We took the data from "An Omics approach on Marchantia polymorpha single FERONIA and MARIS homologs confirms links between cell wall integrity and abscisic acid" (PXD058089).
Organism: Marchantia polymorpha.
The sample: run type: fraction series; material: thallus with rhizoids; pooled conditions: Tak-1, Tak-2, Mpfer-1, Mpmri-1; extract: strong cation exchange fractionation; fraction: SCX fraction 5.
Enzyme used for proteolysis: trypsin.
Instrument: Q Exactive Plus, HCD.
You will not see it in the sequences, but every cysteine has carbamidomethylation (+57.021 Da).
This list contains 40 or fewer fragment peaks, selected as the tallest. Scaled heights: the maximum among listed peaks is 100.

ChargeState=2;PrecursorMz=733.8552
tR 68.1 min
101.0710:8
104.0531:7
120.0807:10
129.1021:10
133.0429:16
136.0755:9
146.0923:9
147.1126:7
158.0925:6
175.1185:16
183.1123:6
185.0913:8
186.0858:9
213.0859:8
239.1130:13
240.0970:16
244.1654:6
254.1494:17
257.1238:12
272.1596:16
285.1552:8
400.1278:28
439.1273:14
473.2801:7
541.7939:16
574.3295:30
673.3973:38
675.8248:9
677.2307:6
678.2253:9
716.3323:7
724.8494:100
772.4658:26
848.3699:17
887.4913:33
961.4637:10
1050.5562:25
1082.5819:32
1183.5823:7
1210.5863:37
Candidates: {"QQCYDVVTNALR": "secure"}
Formula: C61H99N19O21S; Mass error: -1.7 ppm; Bonds covered: 8 of 11; Measured neutral mass: 1465.696 Da; Order not fixed by the main ion series: N9-L11
Assigned peaks:
101.0710:8 (a1)
104.0531:7 (?)
120.0807:10 (?)
129.1021:10 (?)
133.0429:16 (immonium C(cam))
136.0755:9 (immonium Y)
146.0923:9 (?)
147.1126:7 (?)
158.0925:6 (y1-NH3)
175.1185:16 (y1)
183.1123:6 (?)
185.0913:8 (?)
186.0858:9 (int. NA)
213.0859:8 (?)
239.1130:13 (b2-H2O)
240.0970:16 (b2-NH3)
244.1654:6 (?)
254.1494:17 (?)
257.1238:12 (b2)
272.1596:16 (?)
285.1552:8 (?)
400.1278:28 (b3-NH3)
439.1273:14 (int. CYD)
473.2801:7 (y4)
541.7939:16 (?)
574.3295:30 (y5)
673.3973:38 (y6)
675.8248:9 (?)
677.2307:6 (b5-H2O)
678.2253:9 (?)
716.3323:7 (?)
724.8494:100 (precursor-H2O++)
772.4658:26 (y7)
848.3699:17 (?)
887.4913:33 (y8)
961.4637:10 (?)
1050.5562:25 (y9)
1082.5819:32 (?)
1183.5823:7 (?)
1210.5863:37 (y10)